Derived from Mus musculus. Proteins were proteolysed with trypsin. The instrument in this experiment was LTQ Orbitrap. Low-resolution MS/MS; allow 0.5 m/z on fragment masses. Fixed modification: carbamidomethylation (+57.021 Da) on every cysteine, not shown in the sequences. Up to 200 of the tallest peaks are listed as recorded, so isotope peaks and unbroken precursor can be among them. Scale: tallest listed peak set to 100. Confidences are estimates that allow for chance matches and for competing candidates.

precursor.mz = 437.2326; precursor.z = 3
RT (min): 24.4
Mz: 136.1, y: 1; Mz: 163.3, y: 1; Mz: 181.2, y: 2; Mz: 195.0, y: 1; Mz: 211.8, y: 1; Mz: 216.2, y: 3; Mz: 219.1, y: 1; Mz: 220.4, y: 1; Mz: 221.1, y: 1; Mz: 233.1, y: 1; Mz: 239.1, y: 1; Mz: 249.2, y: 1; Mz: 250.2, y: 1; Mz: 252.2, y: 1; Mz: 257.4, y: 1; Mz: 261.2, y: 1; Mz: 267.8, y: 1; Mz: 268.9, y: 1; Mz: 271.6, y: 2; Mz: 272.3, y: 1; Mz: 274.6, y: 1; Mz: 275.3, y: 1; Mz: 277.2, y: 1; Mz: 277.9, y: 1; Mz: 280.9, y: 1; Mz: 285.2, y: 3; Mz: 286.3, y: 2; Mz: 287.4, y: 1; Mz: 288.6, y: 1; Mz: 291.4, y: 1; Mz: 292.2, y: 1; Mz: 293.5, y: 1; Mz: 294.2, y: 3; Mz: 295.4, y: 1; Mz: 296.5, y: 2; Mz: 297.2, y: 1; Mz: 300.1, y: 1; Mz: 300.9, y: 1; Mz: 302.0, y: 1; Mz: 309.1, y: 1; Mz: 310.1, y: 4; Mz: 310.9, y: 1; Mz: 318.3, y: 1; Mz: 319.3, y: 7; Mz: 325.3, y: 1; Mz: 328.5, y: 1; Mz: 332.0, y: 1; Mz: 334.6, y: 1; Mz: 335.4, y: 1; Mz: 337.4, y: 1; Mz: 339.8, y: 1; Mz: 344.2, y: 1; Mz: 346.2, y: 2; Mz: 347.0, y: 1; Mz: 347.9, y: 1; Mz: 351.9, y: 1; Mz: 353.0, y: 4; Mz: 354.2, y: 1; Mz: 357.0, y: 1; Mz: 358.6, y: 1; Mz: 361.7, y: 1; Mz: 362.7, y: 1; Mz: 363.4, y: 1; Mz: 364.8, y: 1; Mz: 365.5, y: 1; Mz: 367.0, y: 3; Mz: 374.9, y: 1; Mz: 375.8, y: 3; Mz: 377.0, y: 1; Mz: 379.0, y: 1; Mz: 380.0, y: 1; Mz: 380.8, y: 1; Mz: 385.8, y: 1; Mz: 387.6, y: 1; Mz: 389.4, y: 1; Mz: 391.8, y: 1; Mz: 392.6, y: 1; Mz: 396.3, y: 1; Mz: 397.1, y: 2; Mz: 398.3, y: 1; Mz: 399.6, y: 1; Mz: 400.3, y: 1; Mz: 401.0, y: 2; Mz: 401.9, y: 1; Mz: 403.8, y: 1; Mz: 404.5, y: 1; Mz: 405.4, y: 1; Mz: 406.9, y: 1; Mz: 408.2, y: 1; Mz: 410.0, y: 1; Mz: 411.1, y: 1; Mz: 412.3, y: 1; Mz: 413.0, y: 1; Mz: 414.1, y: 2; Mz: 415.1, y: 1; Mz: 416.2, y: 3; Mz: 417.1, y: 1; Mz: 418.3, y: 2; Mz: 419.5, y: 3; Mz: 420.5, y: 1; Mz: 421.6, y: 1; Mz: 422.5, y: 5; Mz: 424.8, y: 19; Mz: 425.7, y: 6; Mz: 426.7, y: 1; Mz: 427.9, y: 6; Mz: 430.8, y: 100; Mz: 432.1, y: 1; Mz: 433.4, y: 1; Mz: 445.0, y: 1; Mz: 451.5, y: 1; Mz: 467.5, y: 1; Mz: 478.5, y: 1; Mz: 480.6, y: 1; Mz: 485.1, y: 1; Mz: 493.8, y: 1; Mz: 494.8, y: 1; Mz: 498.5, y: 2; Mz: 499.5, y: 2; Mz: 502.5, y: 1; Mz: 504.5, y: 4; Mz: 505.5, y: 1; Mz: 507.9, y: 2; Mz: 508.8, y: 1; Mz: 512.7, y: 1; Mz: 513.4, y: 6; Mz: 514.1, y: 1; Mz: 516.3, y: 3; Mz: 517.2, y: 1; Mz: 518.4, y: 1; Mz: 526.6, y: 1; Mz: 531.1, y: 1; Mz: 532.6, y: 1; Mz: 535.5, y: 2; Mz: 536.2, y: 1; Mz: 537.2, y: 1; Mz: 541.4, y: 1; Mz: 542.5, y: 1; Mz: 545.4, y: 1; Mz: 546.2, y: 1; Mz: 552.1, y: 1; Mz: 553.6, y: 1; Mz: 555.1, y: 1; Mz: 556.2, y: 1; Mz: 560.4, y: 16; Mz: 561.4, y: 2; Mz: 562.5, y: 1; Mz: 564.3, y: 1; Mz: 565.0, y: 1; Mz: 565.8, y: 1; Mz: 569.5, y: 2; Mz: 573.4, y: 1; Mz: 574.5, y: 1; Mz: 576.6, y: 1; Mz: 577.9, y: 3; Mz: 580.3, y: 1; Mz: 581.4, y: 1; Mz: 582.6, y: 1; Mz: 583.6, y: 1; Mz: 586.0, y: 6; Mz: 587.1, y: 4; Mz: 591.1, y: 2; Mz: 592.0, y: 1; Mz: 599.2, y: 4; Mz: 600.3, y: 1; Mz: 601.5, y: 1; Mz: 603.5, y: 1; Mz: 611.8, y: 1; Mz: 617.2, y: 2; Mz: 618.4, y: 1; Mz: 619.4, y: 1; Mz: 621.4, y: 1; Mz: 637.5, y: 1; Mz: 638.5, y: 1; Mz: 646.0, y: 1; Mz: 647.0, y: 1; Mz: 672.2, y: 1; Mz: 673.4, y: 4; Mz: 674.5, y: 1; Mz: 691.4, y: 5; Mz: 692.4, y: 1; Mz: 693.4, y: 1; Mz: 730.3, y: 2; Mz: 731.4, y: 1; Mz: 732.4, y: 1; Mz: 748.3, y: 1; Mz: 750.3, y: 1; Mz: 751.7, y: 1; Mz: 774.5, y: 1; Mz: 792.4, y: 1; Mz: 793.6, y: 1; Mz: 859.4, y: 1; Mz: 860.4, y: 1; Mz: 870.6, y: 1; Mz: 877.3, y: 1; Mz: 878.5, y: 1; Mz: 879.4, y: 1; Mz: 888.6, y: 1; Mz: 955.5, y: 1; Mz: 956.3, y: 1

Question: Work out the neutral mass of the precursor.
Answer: With 1.00728 as the proton mass, (m/z − 1.00728) × 3 = 1308.676 Da.

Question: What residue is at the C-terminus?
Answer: Residue: arginine (R).

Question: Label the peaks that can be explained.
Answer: y1 = 181.2, y3^2 = 216.2, b2 = 285.2, y2 = 294.2, b5-18^2 = 310.1, b5^2 = 319.3, b6^2 = 375.8, y8^2 = 513.4, y4 = 560.4, y4 isotope = 561.4, y9-18^2 = 577.9, y5 = 673.4, y5 isotope = 674.5

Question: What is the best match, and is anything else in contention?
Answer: HFHNTLEHLR[+6.0201] - 99%